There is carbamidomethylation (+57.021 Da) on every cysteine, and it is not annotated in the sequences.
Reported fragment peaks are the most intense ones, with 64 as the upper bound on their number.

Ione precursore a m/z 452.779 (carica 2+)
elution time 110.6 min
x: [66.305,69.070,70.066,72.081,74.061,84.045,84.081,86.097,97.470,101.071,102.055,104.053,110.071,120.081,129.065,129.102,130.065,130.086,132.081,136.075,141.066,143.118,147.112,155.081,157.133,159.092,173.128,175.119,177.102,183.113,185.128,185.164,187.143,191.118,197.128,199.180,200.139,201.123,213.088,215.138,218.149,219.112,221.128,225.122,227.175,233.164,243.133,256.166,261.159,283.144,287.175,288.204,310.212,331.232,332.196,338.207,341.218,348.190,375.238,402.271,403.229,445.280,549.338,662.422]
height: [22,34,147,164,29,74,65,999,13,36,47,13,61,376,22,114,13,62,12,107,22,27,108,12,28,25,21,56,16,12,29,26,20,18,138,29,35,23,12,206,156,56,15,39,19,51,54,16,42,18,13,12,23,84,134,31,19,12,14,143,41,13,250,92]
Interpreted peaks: 84.045 = immonium E-H2O, 84.081 = immonium K-NH3, 86.097 = immonium L/I, 102.055 = a1, 120.081 = immonium F, 129.102 = y1-H2O, 130.086 = y1-NH3, 147.112 = y1, 157.133 = int. AL-CO, 185.128 = int. AL, 191.118 = int. FA-CO, 199.180 = int. LI-CO, 200.139 = y2-H2O, 201.123 = y2-NH3, 215.138 = a2, 218.149 = y2, 219.112 = int. FA, 225.122 = b2-H2O, 227.175 = int. LI, 233.164 = int. IF-CO, 243.133 = b2, 256.166 = int. ALA, 261.159 = int. IF, 331.232 = y3, 332.196 = int. IFA, 338.207 = b3-H2O, 402.271 = y4, 445.280 = int. LIFA, 549.338 = y5, 662.422 = y6
Sequence: ELIFALAK
How sure: 99%
Runners-up: -
PTMs: none | Monoisotopic mass: 903.5430 Da | Explained intensity: 73% | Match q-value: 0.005 | Observed mass: 903.543 Da

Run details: Sample origin: Mus musculus. The sample: genotype: wild type. Peptides were produced with trypsin as the protease. Acquisition details: instrument Q Exactive Plus, fragmentation HCD.